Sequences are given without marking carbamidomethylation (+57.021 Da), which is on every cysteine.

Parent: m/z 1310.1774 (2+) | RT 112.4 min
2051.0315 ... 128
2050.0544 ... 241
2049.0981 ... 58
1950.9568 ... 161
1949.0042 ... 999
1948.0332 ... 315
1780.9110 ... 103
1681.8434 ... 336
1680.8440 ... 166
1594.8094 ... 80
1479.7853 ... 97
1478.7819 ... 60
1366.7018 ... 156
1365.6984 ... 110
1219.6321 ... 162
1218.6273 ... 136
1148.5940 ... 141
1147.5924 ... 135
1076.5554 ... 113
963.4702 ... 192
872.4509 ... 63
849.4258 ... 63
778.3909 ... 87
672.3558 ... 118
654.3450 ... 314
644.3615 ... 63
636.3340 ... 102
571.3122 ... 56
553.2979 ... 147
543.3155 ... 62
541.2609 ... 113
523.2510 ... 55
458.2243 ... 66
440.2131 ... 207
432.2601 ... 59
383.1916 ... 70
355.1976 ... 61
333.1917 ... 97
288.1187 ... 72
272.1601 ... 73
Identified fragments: int(GTL) = 272.1601, b3 = 288.1187, y2 = 333.1917, int(PAVS) = 355.1976, b4-H2O = 383.1916, y3 = 432.2601, b5-H2O = 440.2131, b5 = 458.2243, a6 = 543.3155, b6-H2O = 553.2979, b6 = 571.3122, a7 = 644.3615, b7-H2O = 654.3450, b7 = 672.3558, y6 = 778.3909, y7 = 849.4258, y8 = 963.4702, y9 = 1076.5554, y10 = 1147.5924, y10 13C = 1148.5940, y11 = 1218.6273, y11 13C = 1219.6321, y12 = 1365.6984, y12 13C = 1366.7018, y13 = 1478.7819, y13 13C = 1479.7853, y15 = 1680.8440
Sequence: EGTLGLTPAVSDLFAAINASCVVWK (secure, 99%)
Mods: only the fixed ones
Monoisotopic mass: 2618.3414 Da
Precursor error: -0.4 ppm
Intensity explained: 53%
Organism: Homo sapiens
Observed mass: 2618.340 Da
Order not shown by the fragments: E1-T3, L4-G5, P8-V10, S11-D12, S20-V22, W24-K25

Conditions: organism=Homo sapiens. Recorded for this sample: material: lung tissue; clinical group: adjacent non-malignant lung tissue; method: nanoLC-MS/MS, Q Exactive Plus, data-dependent, label-free. The protein sample was treated with trypsin for digestion. Fragmentation = HCD.